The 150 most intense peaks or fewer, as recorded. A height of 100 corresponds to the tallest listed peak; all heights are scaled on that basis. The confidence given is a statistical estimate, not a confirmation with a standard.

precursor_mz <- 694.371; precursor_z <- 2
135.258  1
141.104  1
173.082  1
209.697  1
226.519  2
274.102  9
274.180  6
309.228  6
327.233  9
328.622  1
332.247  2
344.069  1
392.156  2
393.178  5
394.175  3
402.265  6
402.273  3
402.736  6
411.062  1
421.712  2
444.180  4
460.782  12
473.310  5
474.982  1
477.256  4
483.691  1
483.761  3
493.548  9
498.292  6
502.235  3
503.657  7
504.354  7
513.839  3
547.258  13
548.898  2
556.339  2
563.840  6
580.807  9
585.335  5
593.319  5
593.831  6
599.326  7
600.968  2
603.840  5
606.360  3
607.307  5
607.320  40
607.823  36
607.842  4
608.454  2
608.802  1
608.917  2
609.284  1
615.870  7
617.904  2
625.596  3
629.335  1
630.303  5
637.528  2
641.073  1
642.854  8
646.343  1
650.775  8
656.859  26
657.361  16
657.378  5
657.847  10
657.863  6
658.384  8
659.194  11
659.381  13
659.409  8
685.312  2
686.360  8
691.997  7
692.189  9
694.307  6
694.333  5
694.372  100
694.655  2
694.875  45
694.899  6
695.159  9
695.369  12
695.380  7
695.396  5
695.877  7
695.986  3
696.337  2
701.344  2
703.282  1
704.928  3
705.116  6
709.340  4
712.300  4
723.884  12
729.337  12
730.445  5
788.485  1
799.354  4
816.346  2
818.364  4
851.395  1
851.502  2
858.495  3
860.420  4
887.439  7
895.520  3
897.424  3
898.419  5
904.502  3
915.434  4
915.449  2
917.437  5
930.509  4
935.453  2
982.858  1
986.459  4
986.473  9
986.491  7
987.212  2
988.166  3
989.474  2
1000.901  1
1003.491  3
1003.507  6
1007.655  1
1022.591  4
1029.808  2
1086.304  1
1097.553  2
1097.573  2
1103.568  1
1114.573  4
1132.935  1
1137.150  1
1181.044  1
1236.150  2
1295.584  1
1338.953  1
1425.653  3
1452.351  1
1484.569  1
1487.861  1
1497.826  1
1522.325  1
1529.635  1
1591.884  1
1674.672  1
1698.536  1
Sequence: GSFTHQASVAKVVG
Match confidence: 99%
Mods: none
Formula: C61H98N18O19
Monoisotopic mass: 1386.7256 Da
Intensity explained: 43%
Bonds covered: 9 of 13
Explained peaks: y3 = 274.18; b4 = 393.18; y4 = 402.27; y5 = 473.31; y10^2 = 498.29; b12^2 = 607.32; b12^2 M+1 = 607.82; b13^2 = 656.86; b13^2 M+1 = 657.36; b13^2 M+2 = 657.86; y7 = 659.41; precursor^2 = 694.37; precursor^2 M+1 = 694.88; a7 = 701.34; b7-NH3 = 712.30; b7 = 729.34; y8 = 730.45; b8-NH3 = 799.35; y9 = 858.50; a9 = 887.44; b9-H2O = 897.42; b9-NH3 = 898.42; b9 = 915.43; b10 = 986.47; b11-NH3 = 1097.55; b11 = 1114.57

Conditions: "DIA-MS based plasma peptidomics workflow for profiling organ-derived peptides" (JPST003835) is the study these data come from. Taxonomy: Mus musculus. Sample conditions: material: liver; extract: endogenous peptide extract. These are peptides measured without any protease digest. The mass spectrometer was timsTOF HT.